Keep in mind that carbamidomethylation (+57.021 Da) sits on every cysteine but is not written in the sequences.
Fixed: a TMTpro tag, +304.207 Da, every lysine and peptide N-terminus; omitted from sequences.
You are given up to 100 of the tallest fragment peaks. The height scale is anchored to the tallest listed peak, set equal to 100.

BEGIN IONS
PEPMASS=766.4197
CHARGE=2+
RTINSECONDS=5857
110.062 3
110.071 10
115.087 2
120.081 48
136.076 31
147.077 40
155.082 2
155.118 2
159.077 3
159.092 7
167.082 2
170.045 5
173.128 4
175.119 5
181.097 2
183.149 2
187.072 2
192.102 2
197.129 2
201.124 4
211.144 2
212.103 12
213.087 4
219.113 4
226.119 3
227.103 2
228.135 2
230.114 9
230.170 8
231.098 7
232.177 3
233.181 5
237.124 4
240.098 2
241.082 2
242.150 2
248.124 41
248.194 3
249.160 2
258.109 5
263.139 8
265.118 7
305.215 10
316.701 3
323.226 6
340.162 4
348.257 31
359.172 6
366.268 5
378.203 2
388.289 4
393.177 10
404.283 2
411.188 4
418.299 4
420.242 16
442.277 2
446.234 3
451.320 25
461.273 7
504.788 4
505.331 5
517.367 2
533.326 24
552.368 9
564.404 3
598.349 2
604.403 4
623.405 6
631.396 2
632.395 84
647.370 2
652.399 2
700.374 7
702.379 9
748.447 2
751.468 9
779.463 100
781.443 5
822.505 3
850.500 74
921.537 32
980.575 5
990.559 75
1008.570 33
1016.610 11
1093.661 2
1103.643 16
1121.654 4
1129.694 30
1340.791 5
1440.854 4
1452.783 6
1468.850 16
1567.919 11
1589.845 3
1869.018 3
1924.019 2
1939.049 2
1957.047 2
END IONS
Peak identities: 147.077 is y1 +Q, 248.124 is y2 +T, 411.188 is y3 +Y, 420.242 is b1 +D, 533.326 is b2 +I, 632.395 is b3 +V, 779.463 is b4 +F, 850.500 is b5 +A, 921.537 is b6 +A, 1008.570 is b7 +S, 1121.654 is b8 +L, 230.114 is y2-H2O, 231.098 is y2-NH3, 393.177 is y3-H2O, 990.559 is b7-H2O, 1103.643 is b8-H2O, 505.331 is a2, 604.403 is a3, 751.468 is a4, 822.505 is a5, 980.575 is a7, 1093.661 is a8, 159.077 is int(AS), 173.128 is int(SL-CO), 201.124 is int(SL), 219.113 is int(FA), 237.124 is int(YT-CO), 265.118 is int(YT), 378.203 is int(LYT), 120.081 is imm(F), 136.076 is imm(Y), 305.215 is whole tag
What it could be:
  DIVFAASLYTQ (very strong)
Modified residues: only the fixed ones | Elemental formula: C65[13C]7H111N13[15N]2O21 | Calculated mass: 1530.8254 Da | Explained intensity: 66% | Cleavages seen: 10 of 10 | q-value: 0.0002

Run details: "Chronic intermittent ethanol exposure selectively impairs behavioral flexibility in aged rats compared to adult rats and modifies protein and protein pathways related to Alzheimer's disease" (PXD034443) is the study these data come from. This sample is of Rattus norvegicus origin. The sample: material: hippocampus; time: aged (70 weeks old at start); tmt mix: ethanol gavage and water gavage rats; fraction: 7. The digestion used trypsin. The data come from Q Exactive HF.